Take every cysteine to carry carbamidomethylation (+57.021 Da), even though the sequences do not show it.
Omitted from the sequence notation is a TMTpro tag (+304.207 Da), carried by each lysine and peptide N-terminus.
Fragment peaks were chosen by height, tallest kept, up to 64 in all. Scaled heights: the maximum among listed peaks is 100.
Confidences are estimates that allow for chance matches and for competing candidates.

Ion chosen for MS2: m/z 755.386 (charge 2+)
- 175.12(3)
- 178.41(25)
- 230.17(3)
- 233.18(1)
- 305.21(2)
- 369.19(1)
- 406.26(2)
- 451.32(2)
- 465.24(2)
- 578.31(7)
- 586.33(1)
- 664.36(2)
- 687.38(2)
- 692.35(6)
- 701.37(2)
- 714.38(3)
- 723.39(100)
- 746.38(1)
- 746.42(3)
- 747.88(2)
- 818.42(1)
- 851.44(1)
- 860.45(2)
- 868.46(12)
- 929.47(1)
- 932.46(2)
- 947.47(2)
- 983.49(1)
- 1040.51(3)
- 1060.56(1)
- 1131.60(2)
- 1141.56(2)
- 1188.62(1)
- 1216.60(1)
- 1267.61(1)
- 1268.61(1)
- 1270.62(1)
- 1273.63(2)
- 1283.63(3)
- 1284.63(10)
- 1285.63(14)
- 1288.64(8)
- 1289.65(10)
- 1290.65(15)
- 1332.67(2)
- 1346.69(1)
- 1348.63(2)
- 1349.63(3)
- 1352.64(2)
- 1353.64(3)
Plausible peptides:
1. TGDNPASLAGM[+15.9949]R | 90%
Elemental formula: C55[13C]7H105N17[15N]2O22S
Calculated monoisotopic mass: 1508.7578 Da
Protein: Xylulose kinase (XYLB, O75191)
Position in protein: 278-289
Taxon: Homo sapiens
Cleavage: one end was not made by the enzyme
Residues the ladder does not order: G2-D3, P5-A6
Annotated peaks:
175.12,y1
305.21,whole tag
406.26,b1
578.31,b3
586.33,y6-64
664.36,a4
692.35,b4
723.39,parent-64^2+
746.38,parent-18^2+
818.42,y8
860.45,b6
868.46,y9-64
932.46,y9
947.47,b7
983.49,y10-64
1040.51,y11-64
1060.56,b8
1131.60,b9
1188.62,b10

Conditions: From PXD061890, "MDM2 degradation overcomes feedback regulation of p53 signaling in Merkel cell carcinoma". Sampled organism(s): Homo sapiens. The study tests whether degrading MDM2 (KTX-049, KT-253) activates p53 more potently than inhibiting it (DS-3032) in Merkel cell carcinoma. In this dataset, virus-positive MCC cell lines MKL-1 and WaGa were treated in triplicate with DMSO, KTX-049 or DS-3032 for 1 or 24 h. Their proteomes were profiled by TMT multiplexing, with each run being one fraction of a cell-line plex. Protein cleavage by trypsin. Mass spectrometer Orbitrap Fusion Lumos, fragmentation HCD.